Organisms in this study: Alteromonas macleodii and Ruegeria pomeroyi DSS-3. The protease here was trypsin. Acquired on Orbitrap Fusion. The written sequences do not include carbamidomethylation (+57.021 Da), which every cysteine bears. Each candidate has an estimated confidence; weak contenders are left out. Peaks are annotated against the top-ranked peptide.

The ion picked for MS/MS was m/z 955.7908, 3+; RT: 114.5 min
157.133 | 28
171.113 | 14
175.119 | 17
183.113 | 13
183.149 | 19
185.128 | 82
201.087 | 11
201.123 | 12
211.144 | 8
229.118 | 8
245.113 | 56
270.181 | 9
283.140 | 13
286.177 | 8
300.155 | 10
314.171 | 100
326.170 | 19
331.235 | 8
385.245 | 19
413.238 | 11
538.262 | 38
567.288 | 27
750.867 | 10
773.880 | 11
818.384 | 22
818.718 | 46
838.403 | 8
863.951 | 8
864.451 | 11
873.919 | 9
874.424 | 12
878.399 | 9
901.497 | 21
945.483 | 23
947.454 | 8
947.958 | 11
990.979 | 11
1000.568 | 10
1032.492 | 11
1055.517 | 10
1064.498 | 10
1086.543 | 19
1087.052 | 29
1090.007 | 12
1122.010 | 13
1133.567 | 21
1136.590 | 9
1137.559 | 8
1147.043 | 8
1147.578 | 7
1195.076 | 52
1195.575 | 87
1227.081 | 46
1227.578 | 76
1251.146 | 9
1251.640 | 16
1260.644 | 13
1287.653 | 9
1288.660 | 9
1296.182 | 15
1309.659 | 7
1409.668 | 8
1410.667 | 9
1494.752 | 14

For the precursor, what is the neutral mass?
The expression (m/z − 1.00728) × 3 evaluates to 2864.351 Da.

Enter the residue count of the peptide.
26 residues.

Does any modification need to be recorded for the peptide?
Yes. Present: oxidation on M8.

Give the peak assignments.
175.119 = y(1), 538.262 = y(4), 878.399 = y(7), 1133.567 = y(9), 567.288 = y(9)(2+), 773.880 = y(14)(2+), 838.403 = y(15)(2+), 873.919 = y(16)(2+), 947.454 = y(17)(2+), 990.979 = y(18)(2+), 1064.498 = y(19)(2+), 1122.010 = y(20)(2+), 1227.081 = y(22)(2+), 185.128 = b(2), 314.171 = b(3), 413.238 = b(4), 1032.492 = y(19)-CH4SO(2+), 1090.007 = y(20)-CH4SO(2+), 1195.076 = y(22)-CH4SO(2+), 157.133 = a(2), 286.177 = a(3), 385.245 = a(4), 300.155 = AEV internal, 326.170 = EVP internal, 874.424 = y(16)(2+)+i, 947.958 = y(17)(2+)+i, 1195.575 = y(22)-CH4SO(2+)+i, 1227.578 = y(22)(2+)+i

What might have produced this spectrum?
LAEVPLDM[Oxidation]SFAEALGGDVRPQDAYER
ID confidence: 99%